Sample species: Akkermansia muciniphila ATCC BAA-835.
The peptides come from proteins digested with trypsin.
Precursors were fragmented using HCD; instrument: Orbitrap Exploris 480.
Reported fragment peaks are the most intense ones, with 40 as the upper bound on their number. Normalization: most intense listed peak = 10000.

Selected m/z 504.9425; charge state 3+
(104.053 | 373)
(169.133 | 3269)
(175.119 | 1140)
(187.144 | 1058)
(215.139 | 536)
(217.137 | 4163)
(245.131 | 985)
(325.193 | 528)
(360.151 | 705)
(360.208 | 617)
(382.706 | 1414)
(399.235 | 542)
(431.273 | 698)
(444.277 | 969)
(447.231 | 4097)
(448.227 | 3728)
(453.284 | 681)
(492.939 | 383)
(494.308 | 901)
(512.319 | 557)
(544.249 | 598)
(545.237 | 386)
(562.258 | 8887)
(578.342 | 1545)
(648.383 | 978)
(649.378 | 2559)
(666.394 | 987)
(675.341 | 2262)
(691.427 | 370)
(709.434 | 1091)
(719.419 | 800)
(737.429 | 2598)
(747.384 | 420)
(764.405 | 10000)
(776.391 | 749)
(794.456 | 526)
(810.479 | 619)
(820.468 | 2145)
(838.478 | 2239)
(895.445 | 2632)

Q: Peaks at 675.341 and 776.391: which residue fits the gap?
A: The match is threonine (T): gap 101.050, residue mass 101.048.

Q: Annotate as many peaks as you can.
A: 175.12 is y1, 447.23 is y4, 562.26 is y5, 675.34 is y6, 776.39 is y7, 399.24 is b3, 512.32 is b4, 666.39 is b6, 737.43 is b7, 838.48 is b8, 544.25 is y5-H2O, 545.24 is y5-NH3, 494.31 is b4-H2O, 648.38 is b6-H2O, 719.42 is b7-H2O, 820.47 is b8-H2O, 215.14 is a2, 709.43 is a7, 810.48 is a8

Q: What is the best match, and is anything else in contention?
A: EIRIPGATLDSANR (confidence 0.99)